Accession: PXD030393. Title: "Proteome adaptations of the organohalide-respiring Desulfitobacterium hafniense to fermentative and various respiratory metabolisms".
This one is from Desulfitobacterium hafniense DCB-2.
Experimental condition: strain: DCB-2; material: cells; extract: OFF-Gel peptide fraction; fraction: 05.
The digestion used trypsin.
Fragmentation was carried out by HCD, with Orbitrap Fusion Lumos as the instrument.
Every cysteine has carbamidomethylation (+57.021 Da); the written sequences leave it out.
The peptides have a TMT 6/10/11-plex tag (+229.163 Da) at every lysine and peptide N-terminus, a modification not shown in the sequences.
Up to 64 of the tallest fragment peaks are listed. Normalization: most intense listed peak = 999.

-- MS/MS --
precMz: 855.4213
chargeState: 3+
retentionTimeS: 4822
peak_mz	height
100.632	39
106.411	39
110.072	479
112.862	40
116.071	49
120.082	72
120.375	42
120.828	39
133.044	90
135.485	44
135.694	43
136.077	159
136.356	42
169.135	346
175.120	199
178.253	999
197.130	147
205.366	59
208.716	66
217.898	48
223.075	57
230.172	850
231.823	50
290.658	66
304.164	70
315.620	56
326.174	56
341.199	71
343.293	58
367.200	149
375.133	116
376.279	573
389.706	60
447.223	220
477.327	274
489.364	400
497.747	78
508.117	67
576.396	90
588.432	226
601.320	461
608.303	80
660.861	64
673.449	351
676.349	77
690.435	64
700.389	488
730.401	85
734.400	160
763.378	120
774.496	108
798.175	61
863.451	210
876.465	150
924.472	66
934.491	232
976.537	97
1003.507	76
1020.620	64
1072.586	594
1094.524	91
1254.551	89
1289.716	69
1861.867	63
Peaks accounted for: 175.120: y1 +R, 304.164: y2 +E, 676.349: y6, 763.378: y7 +S, 876.465: y8 +L, 1072.586: y10 +PV, 601.320: b4, 700.389: b5 +V, 863.451: b6 +Y, 934.491: b7 +A, 1094.524: b8 +C, 1254.551: b9 +C, 110.072: imm(H), 120.082: imm(F), 133.044: imm(C(cam)), 136.077: imm(Y), 230.172: intact tag
Sequence: GAQDVYACCTHPVLSGPAFER (99%)
Calculated mass: 2563.2151 Da
Error: +10.5 ppm
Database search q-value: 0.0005
From protein: Ribose-phosphate pyrophosphokinase (prs, B8FY56)
Position in protein: 240-260
Taxon: Desulfitobacterium hafniense
Neutral mass: 2563.242 Da